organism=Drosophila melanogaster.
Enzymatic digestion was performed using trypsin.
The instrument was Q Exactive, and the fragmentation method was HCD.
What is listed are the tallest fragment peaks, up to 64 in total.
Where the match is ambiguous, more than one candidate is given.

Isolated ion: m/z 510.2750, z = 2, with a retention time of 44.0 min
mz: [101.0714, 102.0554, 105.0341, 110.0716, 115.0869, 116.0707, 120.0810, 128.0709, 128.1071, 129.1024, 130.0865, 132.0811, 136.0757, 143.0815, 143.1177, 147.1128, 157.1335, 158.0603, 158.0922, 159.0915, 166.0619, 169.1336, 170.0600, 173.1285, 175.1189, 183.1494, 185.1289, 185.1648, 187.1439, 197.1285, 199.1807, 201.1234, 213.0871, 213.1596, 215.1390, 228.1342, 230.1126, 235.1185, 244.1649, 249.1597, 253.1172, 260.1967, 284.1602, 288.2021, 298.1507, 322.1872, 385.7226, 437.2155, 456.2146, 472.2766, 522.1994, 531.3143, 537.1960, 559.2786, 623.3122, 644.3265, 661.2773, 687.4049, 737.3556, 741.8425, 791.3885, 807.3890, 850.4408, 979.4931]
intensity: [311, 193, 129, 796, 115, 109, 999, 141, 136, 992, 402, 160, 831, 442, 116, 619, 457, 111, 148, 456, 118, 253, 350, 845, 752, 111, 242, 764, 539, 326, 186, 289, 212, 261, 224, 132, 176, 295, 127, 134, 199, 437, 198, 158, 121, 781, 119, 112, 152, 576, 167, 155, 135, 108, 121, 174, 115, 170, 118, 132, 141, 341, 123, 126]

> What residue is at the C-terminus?
Lysine (K).

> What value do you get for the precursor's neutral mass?
First m/z − 1.00728, then × 2: 1018.535 Da.

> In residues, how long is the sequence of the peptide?
A total of 9 residues.

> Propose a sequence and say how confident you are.
VLYGDPDIK (near certain)

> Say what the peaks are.
129.1024 (y1-H2O); 136.0757 (immonium Y); 185.1648 (a2); 147.1128 (y1); 472.2766 (y4); 260.1967 (y2); 130.0865 (y1-NH3); 807.3890 (y7); 213.1596 (b2); 644.3265 (y6)

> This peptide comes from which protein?
Uncharacterized protein, isoform B (Dmel\CG11710, Q9VRA1), residues 422 to 430.

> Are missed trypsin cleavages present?
No missed sites.